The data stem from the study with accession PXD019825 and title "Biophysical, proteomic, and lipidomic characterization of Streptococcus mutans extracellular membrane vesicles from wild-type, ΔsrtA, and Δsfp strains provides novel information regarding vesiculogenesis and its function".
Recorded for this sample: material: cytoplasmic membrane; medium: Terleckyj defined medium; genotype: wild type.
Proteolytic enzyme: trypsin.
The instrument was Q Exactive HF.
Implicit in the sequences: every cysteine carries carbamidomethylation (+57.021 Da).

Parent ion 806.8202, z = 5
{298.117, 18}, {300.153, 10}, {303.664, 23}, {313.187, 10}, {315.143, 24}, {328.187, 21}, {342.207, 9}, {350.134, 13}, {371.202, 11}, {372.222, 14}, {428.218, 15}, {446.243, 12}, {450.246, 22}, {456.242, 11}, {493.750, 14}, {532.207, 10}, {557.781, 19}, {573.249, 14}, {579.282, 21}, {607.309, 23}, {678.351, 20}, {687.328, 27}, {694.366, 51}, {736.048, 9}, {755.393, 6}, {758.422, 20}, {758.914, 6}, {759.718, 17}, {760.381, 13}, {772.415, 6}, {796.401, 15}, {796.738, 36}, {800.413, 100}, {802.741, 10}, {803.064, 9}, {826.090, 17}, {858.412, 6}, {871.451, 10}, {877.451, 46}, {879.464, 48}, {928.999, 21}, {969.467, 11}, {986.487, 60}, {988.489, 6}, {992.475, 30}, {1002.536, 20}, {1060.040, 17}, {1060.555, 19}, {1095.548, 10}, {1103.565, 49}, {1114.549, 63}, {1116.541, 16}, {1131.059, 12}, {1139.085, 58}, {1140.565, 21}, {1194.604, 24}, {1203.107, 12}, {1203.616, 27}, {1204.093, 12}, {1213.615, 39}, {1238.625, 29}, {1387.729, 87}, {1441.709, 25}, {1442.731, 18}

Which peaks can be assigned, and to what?
* 450.246 = y4+
* 579.282 = y5+
* 678.351 = y6+
* 877.451 = y8+
* 992.475 = y9+
* 1387.729 = y13+
* 694.366 = y13++
* 758.422 = y14++
* 879.464 = y16++
* 928.999 = y17++
* 1002.536 = y18++
* 1060.040 = y19++
* 1103.565 = y20++
* 736.048 = y20+++
* 1139.085 = y21++
* 759.718 = y21+++
* 1203.107 = y22++
* 1238.625 = y23++
* 826.090 = y23+++
* 687.328 = b6+
* 800.413 = b7+
* 986.487 = b8+
* 493.750 = b8++
* 1114.549 = b9+
* 557.781 = b9++
* 1213.615 = b10+
* 607.309 = b10++
* 1441.709 = b12+
* 1194.604 = y22-NH3++
* 969.467 = b8-NH3+
* 772.415 = a7+
* 300.153 = int. DIA
* 313.187 = int. IAQ
* 315.143 = int. WQ
* 328.187 = int. VLD
* 350.134 = int. SDF
* 371.202 = int. NQK
* 456.242 = int. QVLD
* 1203.616 = y22++ isotope

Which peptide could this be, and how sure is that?
KVSDEQLWQVLDIAQASDFVNQKPGKLDAQVEAFGR
Probability correct: 99%

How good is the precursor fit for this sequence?
The expected m/z is 806.8192, making the error +1.2 ppm.

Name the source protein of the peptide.
ABC transporter ATP-binding protein (IGS65_002850, A0AAX1K4I5), residues 434 to 469.